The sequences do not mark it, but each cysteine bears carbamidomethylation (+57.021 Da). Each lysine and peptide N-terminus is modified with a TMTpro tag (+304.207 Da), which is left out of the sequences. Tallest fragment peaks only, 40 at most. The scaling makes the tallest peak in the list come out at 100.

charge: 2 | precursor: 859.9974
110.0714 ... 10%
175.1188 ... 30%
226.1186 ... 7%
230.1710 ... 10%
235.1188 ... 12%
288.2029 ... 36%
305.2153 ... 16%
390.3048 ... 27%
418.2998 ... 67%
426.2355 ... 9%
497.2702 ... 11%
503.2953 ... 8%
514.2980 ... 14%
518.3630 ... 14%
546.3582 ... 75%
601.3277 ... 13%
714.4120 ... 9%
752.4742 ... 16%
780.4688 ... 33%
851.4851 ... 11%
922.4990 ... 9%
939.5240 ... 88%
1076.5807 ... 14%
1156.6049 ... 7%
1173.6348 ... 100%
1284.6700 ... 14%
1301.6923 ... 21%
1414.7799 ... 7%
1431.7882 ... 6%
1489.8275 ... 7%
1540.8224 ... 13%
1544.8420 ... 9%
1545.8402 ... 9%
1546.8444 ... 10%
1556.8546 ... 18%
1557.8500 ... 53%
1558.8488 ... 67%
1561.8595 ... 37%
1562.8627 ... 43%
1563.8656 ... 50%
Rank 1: LQPHPQLSPEIR
Estimated probability: 0.99
Monoisotopic mass: 1717.9800 Da | Precursor error: +0.1 ppm | Cleavages seen: 9 of 11 | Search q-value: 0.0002 | Observed mass: 1717.980 Da | Stretches of unproven order: P5-Q6, P9-E10
Fragment ions:
110.0714 ... 10% = Imm-H
175.1188 ... 30% = y1
226.1186 ... 7% = QP internal
230.1710 ... 10% = ?
235.1188 ... 12% = PH internal
288.2029 ... 36% = y2
305.2153 ... 16% = intact tag
390.3048 ... 27% = a1
418.2998 ... 67% = b1
426.2355 ... 9% = PQLS internal
497.2702 ... 11% = y4-NH3
503.2953 ... 8% = b6++
514.2980 ... 14% = y4
518.3630 ... 14% = a2
546.3582 ... 75% = b2
601.3277 ... 13% = y5
714.4120 ... 9% = y6
752.4742 ... 16% = a4
780.4688 ... 33% = b4
851.4851 ... 11% = p-NH3++
922.4990 ... 9% = y8-NH3
939.5240 ... 88% = y8
1076.5807 ... 14% = y9
1156.6049 ... 7% = y10-NH3
1173.6348 ... 100% = y10
1284.6700 ... 14% = y11-NH3
1301.6923 ... 21% = y11
1414.7799 ... 7% = ?
1431.7882 ... 6% = b10
1489.8275 ... 7% = ?
1540.8224 ... 13% = ?
1544.8420 ... 9% = ?
1545.8402 ... 9% = ?
1546.8444 ... 10% = ?
1556.8546 ... 18% = ?
1557.8500 ... 53% = ?
1558.8488 ... 67% = ?
1561.8595 ... 37% = ?
1562.8627 ... 43% = ?
1563.8656 ... 50% = ?

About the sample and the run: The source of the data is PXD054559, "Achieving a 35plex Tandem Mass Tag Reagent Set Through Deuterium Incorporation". organism=Homo sapiens. Recorded for this sample: material: cells. Proteins were digested with trypsin. The data were collected using HCD fragmentation.